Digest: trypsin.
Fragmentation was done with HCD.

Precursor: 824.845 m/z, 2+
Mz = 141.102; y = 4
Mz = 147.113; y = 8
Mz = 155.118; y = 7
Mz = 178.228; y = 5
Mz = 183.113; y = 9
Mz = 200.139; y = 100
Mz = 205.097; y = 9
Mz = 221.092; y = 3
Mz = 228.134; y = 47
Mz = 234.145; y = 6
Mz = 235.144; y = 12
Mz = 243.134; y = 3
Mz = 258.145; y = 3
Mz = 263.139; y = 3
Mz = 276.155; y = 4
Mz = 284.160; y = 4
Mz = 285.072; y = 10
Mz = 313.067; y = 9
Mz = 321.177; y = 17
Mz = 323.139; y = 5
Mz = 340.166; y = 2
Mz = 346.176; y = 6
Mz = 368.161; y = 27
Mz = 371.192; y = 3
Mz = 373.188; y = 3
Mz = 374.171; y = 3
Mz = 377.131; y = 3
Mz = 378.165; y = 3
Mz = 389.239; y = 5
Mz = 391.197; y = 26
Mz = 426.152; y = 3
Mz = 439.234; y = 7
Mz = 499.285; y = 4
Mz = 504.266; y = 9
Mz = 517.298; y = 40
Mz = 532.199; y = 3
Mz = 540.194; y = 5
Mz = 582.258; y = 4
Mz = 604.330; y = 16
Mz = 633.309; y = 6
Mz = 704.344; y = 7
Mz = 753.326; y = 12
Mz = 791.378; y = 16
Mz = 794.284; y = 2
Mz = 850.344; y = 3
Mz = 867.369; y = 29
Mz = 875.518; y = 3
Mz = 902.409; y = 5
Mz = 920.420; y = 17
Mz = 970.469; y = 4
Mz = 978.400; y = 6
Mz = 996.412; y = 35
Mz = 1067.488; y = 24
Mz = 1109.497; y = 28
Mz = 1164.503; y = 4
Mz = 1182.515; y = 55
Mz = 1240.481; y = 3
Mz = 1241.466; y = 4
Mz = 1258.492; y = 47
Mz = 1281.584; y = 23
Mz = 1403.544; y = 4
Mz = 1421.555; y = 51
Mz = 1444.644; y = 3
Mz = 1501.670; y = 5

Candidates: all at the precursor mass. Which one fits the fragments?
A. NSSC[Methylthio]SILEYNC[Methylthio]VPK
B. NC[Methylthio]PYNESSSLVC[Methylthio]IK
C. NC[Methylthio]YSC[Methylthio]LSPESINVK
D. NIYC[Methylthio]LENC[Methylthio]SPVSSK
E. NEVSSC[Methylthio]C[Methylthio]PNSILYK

The answer is NIYC[Methylthio]LENC[Methylthio]SPVSSK, option D. Matched b and y ions per candidate: 1 for A, 2 for B, 1 for C, 14 for D and 1 for E.

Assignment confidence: very high
Fragment annotation:
y1	147.113
a2	200.139
b2	228.134
y2	234.145
LE internal	243.134
SPV internal	284.160
YC[Methylthio]-CO internal	285.072
YC[Methylthio] internal	313.067
y3	321.177
y7-H2O++	368.161
SPVS internal	371.192
b3-H2O	373.188
b3-NH3	374.171
b3	391.197
IYC[Methylthio] internal	426.152
y5-H2O	499.285
y5	517.298
b4	540.194
y6	604.330
y7	753.326
y8-NH3	850.344
y8	867.369
y9-H2O	978.400
y9	996.412
y10	1109.497
y11-H2O	1240.481
y11-NH3	1241.466
y11	1258.492
y12-H2O	1403.544
y12	1421.555